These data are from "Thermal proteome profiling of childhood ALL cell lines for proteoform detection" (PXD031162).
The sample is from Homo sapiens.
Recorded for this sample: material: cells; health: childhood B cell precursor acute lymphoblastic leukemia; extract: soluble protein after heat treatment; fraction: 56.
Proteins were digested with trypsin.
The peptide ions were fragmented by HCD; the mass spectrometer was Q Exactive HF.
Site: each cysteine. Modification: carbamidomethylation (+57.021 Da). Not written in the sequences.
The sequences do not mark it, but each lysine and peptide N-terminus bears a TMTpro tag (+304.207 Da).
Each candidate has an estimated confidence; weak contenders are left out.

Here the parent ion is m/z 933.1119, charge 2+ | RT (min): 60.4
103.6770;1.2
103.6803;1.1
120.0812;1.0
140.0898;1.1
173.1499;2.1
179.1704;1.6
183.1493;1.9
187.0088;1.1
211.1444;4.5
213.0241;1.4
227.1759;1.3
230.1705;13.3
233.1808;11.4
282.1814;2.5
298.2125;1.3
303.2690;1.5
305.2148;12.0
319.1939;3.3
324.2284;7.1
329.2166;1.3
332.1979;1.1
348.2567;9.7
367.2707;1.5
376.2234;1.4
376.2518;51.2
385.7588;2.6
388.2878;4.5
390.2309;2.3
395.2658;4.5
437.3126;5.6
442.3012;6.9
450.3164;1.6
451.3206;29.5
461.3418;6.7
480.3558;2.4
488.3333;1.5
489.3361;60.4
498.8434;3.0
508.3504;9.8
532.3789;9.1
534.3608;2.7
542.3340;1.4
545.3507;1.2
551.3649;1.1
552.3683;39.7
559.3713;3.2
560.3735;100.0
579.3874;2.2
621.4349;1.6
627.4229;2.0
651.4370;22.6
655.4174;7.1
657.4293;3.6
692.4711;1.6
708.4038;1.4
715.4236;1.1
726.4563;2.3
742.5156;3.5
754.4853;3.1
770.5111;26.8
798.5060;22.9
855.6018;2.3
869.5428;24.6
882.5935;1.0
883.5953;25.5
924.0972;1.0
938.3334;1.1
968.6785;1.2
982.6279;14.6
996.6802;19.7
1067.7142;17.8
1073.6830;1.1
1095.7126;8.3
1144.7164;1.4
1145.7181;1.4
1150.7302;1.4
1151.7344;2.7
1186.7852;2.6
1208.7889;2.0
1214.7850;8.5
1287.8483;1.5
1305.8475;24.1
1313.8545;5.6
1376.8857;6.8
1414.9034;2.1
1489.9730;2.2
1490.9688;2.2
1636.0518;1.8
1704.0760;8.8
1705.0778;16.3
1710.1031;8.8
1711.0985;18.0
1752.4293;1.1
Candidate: ALAPLLLAFVTK
Probability: 0.99
Runners-up: nothing close
Calculated monoisotopic mass: 1864.2047 Da; Precursor error: +2.4 ppm; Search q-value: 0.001; Source protein: Ran GTPase-activating protein 1 (RANGAP1, P46060); Residues: 554-565; Organism: Homo sapiens; Neutral mass: 1864.209 Da
Matched peaks:
mz,ion
560.3735,b3
489.3361,b2
376.2518,b1
552.3683,y2
451.3206,y1
770.5111,b5
883.5953,b6
869.5428,y5
1305.8475,y9
798.5060,y4
651.4370,y3
996.6802,b7
1067.7142,b8
982.6279,y6
305.2148,cleaved tag
508.3504,int. PLLLA
348.2567,a1
532.3789,a3
1214.7850,b9
1095.7126,y7
655.4174,int. PLLLAF
324.2284,int. PLL
1376.8857,y10
461.3418,a2
437.3126,int. PLLL
1313.8545,b10
395.2658,int. LAPL
211.1444,int. PL
657.4293,b4
742.5156,a5
534.3608,y2-H2O
1186.7852,a9
282.1814,int. LAP
855.6018,a6
1490.9688,y11 isotope
1489.9730,y11
1414.9034,b11
1208.7889,y8
183.1493,int. PL-CO
1287.8483,y9-H2O
227.1759,int. LL
298.2125,int. LLA
968.6785,a7
332.1979,int. LAF
120.0812,imm. F
924.0972,p-H2O++